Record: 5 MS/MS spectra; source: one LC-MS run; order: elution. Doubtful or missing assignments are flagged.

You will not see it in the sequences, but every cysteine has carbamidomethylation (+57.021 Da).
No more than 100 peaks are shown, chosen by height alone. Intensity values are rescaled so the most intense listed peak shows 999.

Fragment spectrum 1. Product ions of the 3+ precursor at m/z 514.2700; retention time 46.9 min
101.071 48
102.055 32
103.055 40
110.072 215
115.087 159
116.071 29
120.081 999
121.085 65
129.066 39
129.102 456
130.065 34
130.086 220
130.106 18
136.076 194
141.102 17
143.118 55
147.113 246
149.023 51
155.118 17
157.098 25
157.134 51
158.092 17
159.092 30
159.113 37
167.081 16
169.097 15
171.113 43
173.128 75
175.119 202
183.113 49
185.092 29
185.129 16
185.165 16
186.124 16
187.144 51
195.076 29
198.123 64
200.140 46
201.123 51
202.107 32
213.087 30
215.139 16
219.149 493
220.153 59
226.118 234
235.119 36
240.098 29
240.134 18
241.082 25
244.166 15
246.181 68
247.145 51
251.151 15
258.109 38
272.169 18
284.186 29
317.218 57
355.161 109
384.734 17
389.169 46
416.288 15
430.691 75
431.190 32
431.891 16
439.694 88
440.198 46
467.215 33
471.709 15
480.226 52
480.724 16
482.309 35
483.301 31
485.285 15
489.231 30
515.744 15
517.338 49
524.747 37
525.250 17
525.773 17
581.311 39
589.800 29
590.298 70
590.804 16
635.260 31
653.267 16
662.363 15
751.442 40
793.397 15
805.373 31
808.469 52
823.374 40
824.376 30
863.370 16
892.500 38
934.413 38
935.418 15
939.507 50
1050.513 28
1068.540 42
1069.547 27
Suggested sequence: FVPQEMGPHTVAVK at M+1
Confidence: 0.85
Modifications: none
Peak labels:
147.11 → y_1
246.18 → y_2
317.22 → y_3
159.11 → y_3++
416.29 → y_4
517.34 → y_5
751.44 → y_7
808.47 → y_8
939.51 → y_9
1068.54 → y_10
431.89 → y_12+++
247.15 → b_2
129.10 → y_1-H2O
130.09 → y_1-NH3
525.77 → y_10-H2O++
589.80 → y_11-H2O++
590.30 → y_11-NH3++
219.15 → a_2
143.12 → int. VA-CO
171.11 → int. VA
173.13 → int. TV-CO
183.11 → int. TV-H2O
198.12 → int. PQ-CO
201.12 → int. TV
226.12 → int. PQ
235.12 → int. PH
240.10 → int. QE-H2O
258.11 → int. QE
355.16 → int. PQE
101.07 → immonium Q
102.06 → immonium E
110.07 → immonium H
120.08 → immonium F
121.09 → immonium F M+1
130.11 → y_1-H2O M+1
220.15 → a_2 M+1
590.80 → y_11-NH3++ M+1
1069.55 → y_10 M+1

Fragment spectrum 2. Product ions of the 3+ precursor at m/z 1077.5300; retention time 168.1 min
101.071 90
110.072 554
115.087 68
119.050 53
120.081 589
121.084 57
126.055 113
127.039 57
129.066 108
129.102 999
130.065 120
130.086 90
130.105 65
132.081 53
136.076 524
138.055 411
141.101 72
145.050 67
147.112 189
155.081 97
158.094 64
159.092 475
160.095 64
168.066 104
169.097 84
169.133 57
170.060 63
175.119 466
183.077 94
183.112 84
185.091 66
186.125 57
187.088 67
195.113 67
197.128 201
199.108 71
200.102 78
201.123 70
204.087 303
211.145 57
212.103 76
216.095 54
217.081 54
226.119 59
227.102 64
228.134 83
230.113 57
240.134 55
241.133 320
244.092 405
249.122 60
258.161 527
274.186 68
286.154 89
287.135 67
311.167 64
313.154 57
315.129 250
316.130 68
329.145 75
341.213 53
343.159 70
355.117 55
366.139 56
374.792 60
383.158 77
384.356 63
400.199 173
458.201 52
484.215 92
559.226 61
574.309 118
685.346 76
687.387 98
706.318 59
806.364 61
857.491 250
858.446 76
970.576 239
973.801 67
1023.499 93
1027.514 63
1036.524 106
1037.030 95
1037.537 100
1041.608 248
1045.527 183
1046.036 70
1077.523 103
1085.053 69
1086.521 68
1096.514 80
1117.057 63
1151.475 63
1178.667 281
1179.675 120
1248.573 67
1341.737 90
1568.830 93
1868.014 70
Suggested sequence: WVNEAQEAASSDNIM(ox)VQYHALGLLYHVR
Confidence: 0.90
Modifications: oxidation on M15; Mass error: +2.1 ppm
Peak labels:
175.12 → y_1
274.19 → y_2
574.31 → y_4
687.39 → y_5
857.49 → y_7
970.58 → y_8
1041.61 → y_9
1178.67 → y_10
1341.74 → y_11
1568.83 → y_13
858.45 → y_14++
286.15 → b_2
400.20 → b_3
158.09 → y_1-NH3
258.16 → a_2
1077.52 → precursor+++
212.10 → int. AAS-H2O
230.11 → int. AAS
315.13 → int. NEA
329.15 → int. EAQ
343.16 → int. VNE
101.07 → immonium Q
110.07 → immonium H
136.08 → immonium Y
159.09 → immonium W
160.10 → immonium W M+1
316.13 → int. NEA M+1
1179.68 → y_10 M+1

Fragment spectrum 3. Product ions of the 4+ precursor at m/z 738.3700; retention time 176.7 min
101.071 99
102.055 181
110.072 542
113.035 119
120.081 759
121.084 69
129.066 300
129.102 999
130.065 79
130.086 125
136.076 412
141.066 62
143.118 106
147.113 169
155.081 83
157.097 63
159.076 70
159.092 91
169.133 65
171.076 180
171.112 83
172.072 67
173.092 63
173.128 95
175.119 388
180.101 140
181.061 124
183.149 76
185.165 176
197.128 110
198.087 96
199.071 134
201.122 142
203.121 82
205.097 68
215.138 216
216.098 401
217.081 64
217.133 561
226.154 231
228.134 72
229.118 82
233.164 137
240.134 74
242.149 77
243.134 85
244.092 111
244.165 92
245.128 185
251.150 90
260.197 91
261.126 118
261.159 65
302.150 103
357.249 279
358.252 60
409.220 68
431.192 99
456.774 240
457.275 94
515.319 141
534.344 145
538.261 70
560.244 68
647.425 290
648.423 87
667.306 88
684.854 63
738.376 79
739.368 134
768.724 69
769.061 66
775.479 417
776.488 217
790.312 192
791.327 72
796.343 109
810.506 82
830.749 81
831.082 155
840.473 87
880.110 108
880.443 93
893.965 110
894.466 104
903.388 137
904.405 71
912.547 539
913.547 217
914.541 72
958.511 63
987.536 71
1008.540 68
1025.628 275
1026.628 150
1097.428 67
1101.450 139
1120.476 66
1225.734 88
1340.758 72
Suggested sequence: TNPFGESGGSTKSETEDSILHQLFIVR at M+1
Confidence: 0.90
Modifications: none
Peak labels:
175.12 → y_1
534.34 → y_4
647.43 → y_5
775.48 → y_6
912.55 → y_7
456.77 → y_7++
1025.63 → y_8
1225.73 → y_10
1340.76 → y_11
893.97 → y_15++
1008.54 → y_17++
768.72 → y_21+++
830.75 → y_23+++
216.10 → b_2
198.09 → b_2-H2O
199.07 → b_2-NH3
796.34 → b_16-H2O++
302.15 → int. PFG
431.19 → int. PFGE
101.07 → immonium Q
102.06 → immonium E
110.07 → immonium H
120.08 → immonium F
121.08 → immonium F M+1
457.28 → y_7++ M+1
648.42 → y_5 M+1
769.06 → y_21+++ M+1
776.49 → y_6 M+1
831.08 → y_23+++ M+1
894.47 → y_15++ M+1
913.55 → y_7 M+1
1026.63 → y_8 M+1

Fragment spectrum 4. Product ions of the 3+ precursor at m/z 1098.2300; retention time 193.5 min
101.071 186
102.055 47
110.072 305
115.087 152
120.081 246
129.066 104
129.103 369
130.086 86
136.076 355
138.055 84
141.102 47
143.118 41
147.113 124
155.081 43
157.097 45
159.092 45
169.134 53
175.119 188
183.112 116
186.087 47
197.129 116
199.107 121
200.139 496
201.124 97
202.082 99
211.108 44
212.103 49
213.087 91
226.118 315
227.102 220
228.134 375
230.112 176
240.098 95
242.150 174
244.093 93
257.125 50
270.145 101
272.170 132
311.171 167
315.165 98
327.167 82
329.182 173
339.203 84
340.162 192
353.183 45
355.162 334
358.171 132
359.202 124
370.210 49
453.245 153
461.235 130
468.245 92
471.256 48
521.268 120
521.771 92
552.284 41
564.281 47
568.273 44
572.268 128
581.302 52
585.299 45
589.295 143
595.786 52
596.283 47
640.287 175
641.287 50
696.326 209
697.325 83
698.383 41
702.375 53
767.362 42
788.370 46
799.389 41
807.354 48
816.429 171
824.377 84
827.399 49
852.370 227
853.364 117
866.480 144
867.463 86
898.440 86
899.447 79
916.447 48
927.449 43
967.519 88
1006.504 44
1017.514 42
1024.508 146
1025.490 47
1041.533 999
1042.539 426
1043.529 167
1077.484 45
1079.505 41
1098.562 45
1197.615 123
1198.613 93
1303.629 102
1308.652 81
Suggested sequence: NLTQQLQTTCHTLLSNIQGVPQNIQDQAK at M+1
Confidence: 0.75
Other possibilities: NLTQQLQTTCHTLLSN(deam)IQGVPQNIQDQAK 0.05
Peak labels, taking the likeliest candidate:
147.11 → y_1
461.24 → y_4
589.30 → y_5
702.38 → y_6
816.43 → y_7
1041.53 → y_9
521.27 → y_9++
1197.62 → y_11
228.13 → b_2
329.18 → b_3
585.30 → b_5
698.38 → b_6
927.45 → b_16++
129.10 → y_1-H2O
130.09 → y_1-NH3
201.12 → y_2-NH3
572.27 → y_5-NH3
799.39 → y_7-NH3
1024.51 → y_9-NH3
1308.65 → y_12-NH3
211.11 → b_2-NH3
311.17 → b_3-H2O
568.27 → b_5-NH3
200.14 → a_2
315.17 → int. LSN
340.16 → int. PQN
358.17 → int. TQQ
370.21 → int. QQL
453.25 → int. PQNI
471.26 → int. LTQQ
581.30 → int. PQNIQ
696.33 → int. PQNIQD
101.07 → immonium Q
110.07 → immonium H
521.77 → y_9++ M+1
697.33 → int. PQNIQD M+1
1042.54 → y_9 M+1
1198.61 → y_11 M+1

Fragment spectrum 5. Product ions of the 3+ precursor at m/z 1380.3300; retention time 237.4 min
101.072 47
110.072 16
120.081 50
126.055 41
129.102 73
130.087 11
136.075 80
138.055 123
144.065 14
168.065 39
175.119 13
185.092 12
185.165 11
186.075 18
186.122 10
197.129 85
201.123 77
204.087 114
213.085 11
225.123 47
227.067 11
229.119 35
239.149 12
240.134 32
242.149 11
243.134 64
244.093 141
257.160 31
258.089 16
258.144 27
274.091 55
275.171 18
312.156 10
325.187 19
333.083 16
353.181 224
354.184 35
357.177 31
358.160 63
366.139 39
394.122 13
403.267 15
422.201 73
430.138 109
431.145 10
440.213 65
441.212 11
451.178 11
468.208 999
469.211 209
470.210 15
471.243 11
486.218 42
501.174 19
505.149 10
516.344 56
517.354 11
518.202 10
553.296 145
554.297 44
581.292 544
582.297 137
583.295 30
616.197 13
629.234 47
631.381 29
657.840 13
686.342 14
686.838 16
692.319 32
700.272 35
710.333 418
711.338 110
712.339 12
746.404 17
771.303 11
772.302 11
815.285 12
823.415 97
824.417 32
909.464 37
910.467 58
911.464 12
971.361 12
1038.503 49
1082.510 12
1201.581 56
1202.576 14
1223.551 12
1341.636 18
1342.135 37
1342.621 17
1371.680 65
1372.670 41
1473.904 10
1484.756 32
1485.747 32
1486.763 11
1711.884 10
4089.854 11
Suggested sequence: Q(deam)IQDLELSSVEVDPCGDAQAAAEGAVLGLYEYDDLKQK
Confidence: 0.90
Modifications: deamidation on Q1; Mass error: +2.5 ppm
Peak labels:
275.17 → y_2
403.27 → y_3
516.34 → y_4
631.38 → y_5
746.40 → y_6
909.46 → y_7
1038.50 → y_8
1201.58 → y_9
657.84 → y_10++
1371.68 → y_11
686.34 → y_11++
1484.76 → y_12
1711.88 → y_15
1341.64 → y_25++
243.13 → b_2
486.22 → b_4
129.10 → y_1-H2O
130.09 → y_1-NH3
257.16 → y_2-H2O
258.14 → y_2-NH3
225.12 → b_2-H2O
353.18 → b_3-H2O
468.21 → b_4-H2O
581.29 → b_5-H2O
710.33 → b_6-H2O
823.42 → b_7-H2O
185.09 → int. DP-CO
201.12 → int. LS
213.09 → int. DP
229.12 → int. DL
242.15 → int. IQ
244.09 → int. QD
258.09 → int. PC
312.16 → int. VDP
333.08 → int. CGD
357.18 → int. IQD
358.16 → int. DLE
394.12 → int. YDD
430.14 → int. DPCG
471.24 → int. DLEL
501.17 → int. PCGDA
629.23 → int. PCGDAQ
101.07 → immonium Q
136.08 → immonium Y
354.18 → b_3-H2O M+1
431.15 → int. DPCG M+1
469.21 → b_4-H2O M+1
470.21 → b_4-H2O M+2
582.30 → b_5-H2O M+1
583.30 → b_5-H2O M+2
686.84 → y_11++ M+1
711.34 → b_6-H2O M+1
712.34 → b_6-H2O M+2
824.42 → b_7-H2O M+1
1202.58 → y_9 M+1
1342.14 → y_25++ M+1
1485.75 → y_12 M+1
1486.76 → y_12 M+2

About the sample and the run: The sample analysed here came from Homo sapiens. Conditions of this sample: material: primary fibroblasts; treatment: interleukin 1-beta; extract: cytoplasmic fraction; method: Q Exactive, data-dependent, label-free. The peptides come from proteins digested with trypsin. Method used for fragmentation: HCD.